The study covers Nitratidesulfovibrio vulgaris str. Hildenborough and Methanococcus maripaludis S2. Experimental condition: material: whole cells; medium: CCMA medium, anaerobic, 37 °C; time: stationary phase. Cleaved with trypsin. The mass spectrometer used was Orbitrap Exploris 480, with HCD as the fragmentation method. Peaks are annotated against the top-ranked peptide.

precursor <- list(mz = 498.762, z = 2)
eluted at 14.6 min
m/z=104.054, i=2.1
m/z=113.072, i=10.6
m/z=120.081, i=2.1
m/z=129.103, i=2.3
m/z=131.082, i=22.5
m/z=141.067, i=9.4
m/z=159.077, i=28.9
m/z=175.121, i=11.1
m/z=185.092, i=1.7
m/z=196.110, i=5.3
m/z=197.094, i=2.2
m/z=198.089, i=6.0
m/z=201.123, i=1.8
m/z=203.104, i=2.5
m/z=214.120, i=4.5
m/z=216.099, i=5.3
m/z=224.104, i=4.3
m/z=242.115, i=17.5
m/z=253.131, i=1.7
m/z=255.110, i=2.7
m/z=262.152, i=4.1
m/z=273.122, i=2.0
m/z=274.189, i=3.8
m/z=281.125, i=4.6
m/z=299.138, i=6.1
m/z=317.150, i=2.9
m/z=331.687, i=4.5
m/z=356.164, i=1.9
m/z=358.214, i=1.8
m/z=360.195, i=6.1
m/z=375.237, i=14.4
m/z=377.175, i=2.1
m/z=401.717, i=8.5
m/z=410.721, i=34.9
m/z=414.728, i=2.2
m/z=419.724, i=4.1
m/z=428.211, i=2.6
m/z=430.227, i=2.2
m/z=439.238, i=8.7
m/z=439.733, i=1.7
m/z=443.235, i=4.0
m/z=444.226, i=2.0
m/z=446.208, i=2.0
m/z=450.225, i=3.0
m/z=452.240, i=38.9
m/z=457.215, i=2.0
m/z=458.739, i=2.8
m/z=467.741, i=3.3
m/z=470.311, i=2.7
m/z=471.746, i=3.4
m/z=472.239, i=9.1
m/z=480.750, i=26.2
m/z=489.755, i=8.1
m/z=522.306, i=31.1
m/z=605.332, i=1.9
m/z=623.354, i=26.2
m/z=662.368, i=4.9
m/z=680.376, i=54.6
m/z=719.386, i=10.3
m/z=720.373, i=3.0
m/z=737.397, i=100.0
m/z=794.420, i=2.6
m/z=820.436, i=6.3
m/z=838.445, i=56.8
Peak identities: 175.121 y1+, 274.189 y2+, 375.237 y3+, 522.306 y4+, 623.354 y5+, 680.376 y6+, 737.397 y7+, 838.445 y8+, 419.724 y8++, 159.077 b2+, 317.150 b4+, 358.214 y3-NH3+, 662.368 y6-H2O+, 331.687 y6-H2O++, 719.386 y7-H2O+, 720.373 y7-NH3+, 360.195 y7-H2O++, 820.436 y8-H2O+, 410.721 y8-H2O++, 141.067 b2-H2O+, 242.115 b3-H2O+, 299.138 b4-H2O+, 131.082 a2+, 489.755 precursor-H2O++, 185.092 internal-TT-H2O, 198.089 internal-TGG-H2O, 201.123 internal-TV, 203.104 internal-TT, 216.099 internal-TGG, 120.081 imm(F)
Top candidate: GTTGGTFTVR (prob. 0.99)
Modifications: none; Monoisotopic mass: 995.5036 Da; Intensity explained: 73%; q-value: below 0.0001; Protein match: Large ribosomal subunit protein bL19 (rplS, Q72DU4); Protein's organism: Nitratidesulfovibrio vulgaris; Observed mass: 995.509 Da